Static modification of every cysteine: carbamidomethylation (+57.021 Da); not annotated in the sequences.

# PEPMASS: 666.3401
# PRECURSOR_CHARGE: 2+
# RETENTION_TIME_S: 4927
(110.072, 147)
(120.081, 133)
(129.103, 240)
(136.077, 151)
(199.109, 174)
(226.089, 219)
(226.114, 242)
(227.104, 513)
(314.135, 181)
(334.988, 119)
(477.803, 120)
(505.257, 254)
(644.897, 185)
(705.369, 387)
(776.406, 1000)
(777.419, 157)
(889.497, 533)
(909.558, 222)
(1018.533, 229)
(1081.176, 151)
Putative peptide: (+42.01)-SSPEIASISWGR
Conf.: toss-up
Other contenders: (+42.01)-SSPEIASLSWGR - toss-up
These differ only by I and L, which have the same mass.
Measured neutral mass: 1330.666 Da
Assignments (first sequence): {"int(PE-28)": 199.109, "int(PE)": 227.104, "b(3)": 314.135, "y(4)": 505.257, "y(6)": 705.369, "y(7)": 776.406, "y(8)": 889.497, "y(9)": 1018.533}

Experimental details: Species listed for the study: Anolis carolinensis and Pogona vitticeps. Enzyme: trypsin. Note that the data were acquired on Orbitrap Exploris 480 with HCD fragmentation.